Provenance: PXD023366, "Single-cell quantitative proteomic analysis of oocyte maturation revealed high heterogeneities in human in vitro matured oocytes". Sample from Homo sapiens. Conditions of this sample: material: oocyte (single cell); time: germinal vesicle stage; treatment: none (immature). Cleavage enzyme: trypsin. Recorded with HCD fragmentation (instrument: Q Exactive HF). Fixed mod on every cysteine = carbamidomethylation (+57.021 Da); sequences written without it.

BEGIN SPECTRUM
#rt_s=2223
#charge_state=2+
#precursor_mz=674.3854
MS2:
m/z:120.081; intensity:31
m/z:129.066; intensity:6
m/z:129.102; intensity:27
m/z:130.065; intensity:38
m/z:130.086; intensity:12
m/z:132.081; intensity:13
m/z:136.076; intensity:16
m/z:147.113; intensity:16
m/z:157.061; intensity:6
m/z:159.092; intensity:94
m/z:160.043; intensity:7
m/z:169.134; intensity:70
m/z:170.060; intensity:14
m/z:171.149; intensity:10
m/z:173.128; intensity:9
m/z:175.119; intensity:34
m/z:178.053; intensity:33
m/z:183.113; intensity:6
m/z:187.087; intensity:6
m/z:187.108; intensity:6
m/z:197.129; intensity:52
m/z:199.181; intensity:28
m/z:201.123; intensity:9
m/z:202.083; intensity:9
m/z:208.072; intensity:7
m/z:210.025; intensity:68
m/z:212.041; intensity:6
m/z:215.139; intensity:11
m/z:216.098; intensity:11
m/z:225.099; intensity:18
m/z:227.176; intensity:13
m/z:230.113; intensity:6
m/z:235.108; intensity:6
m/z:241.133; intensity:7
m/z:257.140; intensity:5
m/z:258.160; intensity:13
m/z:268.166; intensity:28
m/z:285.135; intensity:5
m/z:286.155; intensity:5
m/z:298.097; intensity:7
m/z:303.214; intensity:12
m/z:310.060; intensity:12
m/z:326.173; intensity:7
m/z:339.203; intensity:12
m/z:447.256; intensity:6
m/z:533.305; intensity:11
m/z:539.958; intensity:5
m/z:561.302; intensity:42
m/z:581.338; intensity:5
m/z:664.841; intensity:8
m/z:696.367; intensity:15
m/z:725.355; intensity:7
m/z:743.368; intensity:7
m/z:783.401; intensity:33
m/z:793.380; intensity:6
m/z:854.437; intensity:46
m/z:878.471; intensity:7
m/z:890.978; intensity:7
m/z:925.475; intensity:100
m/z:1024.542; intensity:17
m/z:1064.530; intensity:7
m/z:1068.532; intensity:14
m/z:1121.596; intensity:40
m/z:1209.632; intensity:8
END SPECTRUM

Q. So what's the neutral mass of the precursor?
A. It is 1346.756 Da, since (m/z − 1.00728) × 2 gives that value.

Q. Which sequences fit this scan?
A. ILPVAASYSAVTR
ID confidence: 0.99

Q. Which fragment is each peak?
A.
* 136.08 = Imm-Y
* 175.12 = y1
* 199.18 = a2
* 227.18 = b2
* 230.11 = internal-AAS
* 268.17 = internal-PVA
* 339.20 = internal-PVAA
* 533.31 = y5
* 561.30 = y11++
* 696.37 = y6
* 783.40 = y7
* 854.44 = y8
* 925.48 = y9
* 1024.54 = y10
* 1121.60 = y11

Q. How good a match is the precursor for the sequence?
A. A theoretical m/z of 674.3852 puts the error at +0.3 ppm.

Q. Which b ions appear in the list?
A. b2.

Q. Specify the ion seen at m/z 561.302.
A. m/z 561.302 is identified as y11++, representing the last 11 residues (PVAASYSAVTR), charge 2+.

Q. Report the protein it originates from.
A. Gamma-tubulin complex component 2 (TUBGCP2, Q9BSJ2), residues 263 to 275.